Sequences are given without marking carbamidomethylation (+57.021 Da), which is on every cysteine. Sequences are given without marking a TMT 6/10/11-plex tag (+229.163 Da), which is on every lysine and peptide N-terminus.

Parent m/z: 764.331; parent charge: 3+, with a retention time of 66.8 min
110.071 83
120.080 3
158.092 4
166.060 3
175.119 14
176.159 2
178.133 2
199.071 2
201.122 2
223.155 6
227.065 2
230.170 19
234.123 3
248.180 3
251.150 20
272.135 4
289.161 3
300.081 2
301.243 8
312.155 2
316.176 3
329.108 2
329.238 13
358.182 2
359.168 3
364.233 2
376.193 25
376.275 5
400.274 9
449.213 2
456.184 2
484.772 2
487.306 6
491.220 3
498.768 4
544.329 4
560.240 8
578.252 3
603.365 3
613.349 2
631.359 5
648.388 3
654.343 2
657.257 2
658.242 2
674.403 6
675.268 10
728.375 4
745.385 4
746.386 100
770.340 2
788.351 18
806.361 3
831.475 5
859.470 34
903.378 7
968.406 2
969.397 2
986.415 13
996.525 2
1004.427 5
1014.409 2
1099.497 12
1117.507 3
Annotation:
175.119 → y1
289.161 → y2
376.193 → y3
491.220 → y4
329.238 → b1
400.274 → b2
487.306 → b3
544.329 → b4
631.359 → b5
746.386 → b6
859.470 → b7
996.525 → b8
498.768 → b8++
158.092 → y1-NH3
272.135 → y2-NH3
358.182 → y3-H2O
359.168 → y3-NH3
560.240 → y5-H3PO4
675.268 → y6-H3PO4
788.351 → y7-H3PO4
903.378 → y8-H3PO4
613.349 → b5-H2O
728.375 → b6-H2O
654.343 → b11-H3PO4++
301.243 → a1
603.365 → a5
831.475 → a7
223.155 → internal-LH-CO
251.150 → internal-LH
364.233 → internal-LHL
110.071 → imm(H)
230.170 → cleaved tag
Putative peptide: VASGSDLHLT(+79.97)DIDS(+79.97)DSNR (near certain)
Modified residues: phosphorylation on T10 and phosphorylation on S14; Theoretical neutral mass: 2289.9719 Da; Bond coverage: 12 of 17; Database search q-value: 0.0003; Protein: Unconventional myosin-XVIIIa (MYO18A, Q92614); Measured neutral mass: 2289.971 Da

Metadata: The sample is from Homo sapiens. Experimental condition: strain: KKU-100; material: biliary tract cancer cells; extract: IMAC phosphopeptide enrichment. The enzyme used for digestion was trypsin. The data come from Q Exactive.